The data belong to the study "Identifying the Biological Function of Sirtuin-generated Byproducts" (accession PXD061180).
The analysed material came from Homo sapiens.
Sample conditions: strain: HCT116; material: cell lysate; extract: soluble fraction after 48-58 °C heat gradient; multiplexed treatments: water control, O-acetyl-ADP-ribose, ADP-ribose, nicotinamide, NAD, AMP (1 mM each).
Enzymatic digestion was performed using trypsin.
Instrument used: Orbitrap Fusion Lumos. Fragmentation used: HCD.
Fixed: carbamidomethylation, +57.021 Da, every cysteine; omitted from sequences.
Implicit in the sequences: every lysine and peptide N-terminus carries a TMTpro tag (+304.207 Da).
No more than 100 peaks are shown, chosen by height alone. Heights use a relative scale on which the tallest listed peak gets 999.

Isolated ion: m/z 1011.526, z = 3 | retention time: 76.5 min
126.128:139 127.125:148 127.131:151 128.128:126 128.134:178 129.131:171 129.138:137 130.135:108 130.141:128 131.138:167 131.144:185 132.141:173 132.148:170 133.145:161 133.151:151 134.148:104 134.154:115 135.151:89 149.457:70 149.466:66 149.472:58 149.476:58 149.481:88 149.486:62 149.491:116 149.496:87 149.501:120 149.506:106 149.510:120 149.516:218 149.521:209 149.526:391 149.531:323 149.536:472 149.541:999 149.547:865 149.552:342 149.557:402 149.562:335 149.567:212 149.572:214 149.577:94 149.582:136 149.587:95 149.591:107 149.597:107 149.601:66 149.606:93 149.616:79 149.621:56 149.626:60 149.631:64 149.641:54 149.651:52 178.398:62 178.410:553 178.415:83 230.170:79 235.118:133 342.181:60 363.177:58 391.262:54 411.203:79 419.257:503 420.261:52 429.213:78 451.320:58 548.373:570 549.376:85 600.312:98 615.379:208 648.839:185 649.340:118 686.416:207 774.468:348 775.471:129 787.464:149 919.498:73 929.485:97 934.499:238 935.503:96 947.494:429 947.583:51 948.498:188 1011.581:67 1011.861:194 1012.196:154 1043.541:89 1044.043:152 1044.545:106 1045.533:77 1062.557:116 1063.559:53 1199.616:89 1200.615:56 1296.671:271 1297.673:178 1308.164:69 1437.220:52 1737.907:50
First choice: NPVATCPPFSLFTPHQCPEPK - 99%
PTMs: only the fixed ones
Calculated monoisotopic mass: 3031.5545 Da
Share of listed intensity explained: 48%
Backbone bonds with an ion: 12 of 20
Neutral mass: 3031.556 Da
Residues whose order the peaks leave open: P2-V3, P7-T13, P18-E19
Peak annotations: {"548.373": "y2", "419.257": "b1", "947.494": "b6", "774.468": "y4", "1296.671": "y8", "934.499": "y5", "615.379": "b3", "686.416": "b4", "948.498": "b6 M+1", "648.839": "y8²⁺", "131.144": "reporter", "128.134": "reporter", "1297.673": "y8 M+1", "132.141": "reporter", "129.131": "reporter", "132.148": "reporter", "131.138": "reporter", "133.145": "reporter", "1044.043": "y15²⁺ M+1", "133.151": "reporter", "127.131": "reporter", "787.464": "b5", "127.125": "reporter", "126.128": "reporter", "129.138": "reporter", "775.471": "y4 M+1", "130.141": "reporter", "128.128": "reporter", "649.340": "y8²⁺ M+1", "1062.557": "y6", "134.154": "reporter", "130.135": "reporter", "1044.545": "y15²⁺ M+2", "134.148": "reporter", "600.312": "y7²⁺", "929.485": "b6-H2O", "935.503": "y5 M+1", "135.151": "reporter", "1043.541": "y15²⁺", "1199.616": "y7", "549.376": "y2 M+1", "429.213": "int PPFS", "1045.533": "y6-NH3", "919.498": "a6", "342.181": "int PPF", "451.320": "y1", "363.177": "int PHQ", "1200.615": "y7 M+1", "391.262": "a1", "1063.559": "y6 M+1", "420.261": "b1 M+1"}